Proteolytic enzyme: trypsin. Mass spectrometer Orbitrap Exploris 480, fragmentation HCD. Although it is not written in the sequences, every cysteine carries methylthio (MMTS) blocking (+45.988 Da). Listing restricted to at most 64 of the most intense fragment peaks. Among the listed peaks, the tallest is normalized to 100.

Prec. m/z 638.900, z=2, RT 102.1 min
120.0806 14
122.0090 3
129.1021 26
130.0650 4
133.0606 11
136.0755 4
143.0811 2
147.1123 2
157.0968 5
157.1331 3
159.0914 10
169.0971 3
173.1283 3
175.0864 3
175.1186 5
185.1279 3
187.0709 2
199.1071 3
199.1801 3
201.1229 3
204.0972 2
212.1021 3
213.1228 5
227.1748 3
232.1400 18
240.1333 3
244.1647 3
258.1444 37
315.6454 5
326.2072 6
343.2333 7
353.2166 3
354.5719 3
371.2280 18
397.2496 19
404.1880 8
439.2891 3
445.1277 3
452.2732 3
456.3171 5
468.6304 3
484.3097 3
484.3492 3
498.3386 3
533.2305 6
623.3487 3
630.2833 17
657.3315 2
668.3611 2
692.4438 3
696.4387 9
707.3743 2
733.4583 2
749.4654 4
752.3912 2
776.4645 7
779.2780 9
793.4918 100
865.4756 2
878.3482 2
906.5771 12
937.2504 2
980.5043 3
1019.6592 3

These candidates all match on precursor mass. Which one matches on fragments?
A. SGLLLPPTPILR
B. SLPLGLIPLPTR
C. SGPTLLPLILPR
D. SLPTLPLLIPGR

(A)
Compare the matched b and y ions: 10 for A, 3 for B, 2 for C and 3 for D.

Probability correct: 0.99
Ion assignments: 793.4918 (y7); 258.1444 (b3); 397.2496 (y7(2+)); 371.2280 (b4); 906.5771 (y8); 696.4387 (y6); 343.2333 (a4); 776.4645 (y7-17); 175.1186 (y1); 456.3171 (a5); 484.3097 (b5); 199.1071 (int. PT); 240.1333 (b3-18); 353.2166 (b4-18); 498.3386 (y4); 1019.6592 (y9); 227.1748 (int. LL); 199.1801 (int. LL-28)